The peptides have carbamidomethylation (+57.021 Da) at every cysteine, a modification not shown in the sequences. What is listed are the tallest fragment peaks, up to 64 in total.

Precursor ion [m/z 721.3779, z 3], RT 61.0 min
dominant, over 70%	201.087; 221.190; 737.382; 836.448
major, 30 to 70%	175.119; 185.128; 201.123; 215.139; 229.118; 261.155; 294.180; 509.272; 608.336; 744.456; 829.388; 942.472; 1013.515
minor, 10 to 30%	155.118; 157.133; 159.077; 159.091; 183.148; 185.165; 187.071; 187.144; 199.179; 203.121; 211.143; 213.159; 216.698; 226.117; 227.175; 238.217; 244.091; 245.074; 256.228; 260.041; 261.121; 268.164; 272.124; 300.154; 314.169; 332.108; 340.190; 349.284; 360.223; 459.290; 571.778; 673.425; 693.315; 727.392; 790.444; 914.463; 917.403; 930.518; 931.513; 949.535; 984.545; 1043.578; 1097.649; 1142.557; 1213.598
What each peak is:
294.180 y2 +FK
509.272 y4 +SQ
608.336 y5 +V
737.382 y6 +E
836.448 y7 +V
949.535 y8 +L
829.388 b7
942.472 b8 +L
1013.515 b9 +A
1142.557 b10 +E
1213.598 b11 +A
931.513 y8-H2O
272.124 internal AEA
314.169 internal LAE
159.091 W immonium
Peptide matches:
- WPSVMDLLAEALVEVSQFK	99%
PTMs: none
Theoretical neutral mass: 2161.1129 Da
Mass error: -0.5 ppm
Share of listed intensity explained: 34%
Bond coverage: 10 of 18
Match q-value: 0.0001
Source protein: HTH tetR-type domain-containing protein (FRAAL2626, Q0RMH8)
Residues whose order the peaks leave open: W1-L7, S16-Q17, F18-K19

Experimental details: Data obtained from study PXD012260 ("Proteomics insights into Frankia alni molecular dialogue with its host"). The sample derives from Frankia alni ACN14a. Sample details: strain: ACN14a. Proteins were cut into peptides with trypsin. Mass spectrometer used: Q Exactive.